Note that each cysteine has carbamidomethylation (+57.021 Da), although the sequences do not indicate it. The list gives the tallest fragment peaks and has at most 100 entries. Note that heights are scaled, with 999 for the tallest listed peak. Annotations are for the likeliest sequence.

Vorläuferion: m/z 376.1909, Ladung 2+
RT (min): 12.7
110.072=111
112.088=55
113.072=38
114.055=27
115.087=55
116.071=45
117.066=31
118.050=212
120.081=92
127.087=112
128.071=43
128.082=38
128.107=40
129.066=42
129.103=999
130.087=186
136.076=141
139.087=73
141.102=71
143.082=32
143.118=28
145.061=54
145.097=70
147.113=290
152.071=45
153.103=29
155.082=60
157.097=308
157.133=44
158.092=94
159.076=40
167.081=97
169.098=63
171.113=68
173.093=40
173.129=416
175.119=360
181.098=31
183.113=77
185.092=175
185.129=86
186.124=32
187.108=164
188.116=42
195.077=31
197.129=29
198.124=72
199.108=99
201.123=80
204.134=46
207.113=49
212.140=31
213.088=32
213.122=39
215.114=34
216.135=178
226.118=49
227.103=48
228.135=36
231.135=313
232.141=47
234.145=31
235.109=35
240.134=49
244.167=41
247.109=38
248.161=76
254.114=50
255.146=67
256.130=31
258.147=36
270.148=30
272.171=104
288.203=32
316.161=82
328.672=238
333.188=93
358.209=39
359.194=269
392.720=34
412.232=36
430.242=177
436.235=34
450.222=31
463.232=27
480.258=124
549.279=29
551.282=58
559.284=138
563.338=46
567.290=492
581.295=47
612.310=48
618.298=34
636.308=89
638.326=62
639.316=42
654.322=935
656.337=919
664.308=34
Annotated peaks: 175.119 y1 +R, 232.141 y2 +G, 333.188 y3 +T, 480.258 y4 +F, 567.290 y5 +S, 654.322 y6 +S, 185.092 b2 +PS, 158.092 y1-NH3, 215.114 y2-NH3, 316.161 y3-NH3, 463.232 y4-NH3, 549.279 y5-H2O, 636.308 y6-H2O, 167.081 b2-H2O, 254.114 b3-H2O, 157.097 a2, 112.088 immonium R-NH3, 120.081 immonium F
Candidate: PSSFTGR [0.99]
Modified residues: none
Formula: C32H50N10O11
Error: +1.6 ppm
Bonds covered: 6 of 6
Neutral mass: 750.367 Da
Order not shown by the fragments: none

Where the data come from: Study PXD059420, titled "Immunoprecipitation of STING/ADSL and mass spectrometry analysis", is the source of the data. Sample from Homo sapiens. Anti-Flag immunoprecipitation with Flag peptide elution, SDS-PAGE with Coomassie staining, in-gel trypsin digestion (GluC for the kinase assay), LC-MS/MS on an Orbitrap Elite. Experimental condition: strain: BT-549; material: cells; genotype: Flag-STING expression; treatment: anti-Flag immunoprecipitation. Protein digestion was performed with trypsin. Peptides were fragmented with HCD and the spectra were recorded on LTQ Orbitrap Elite.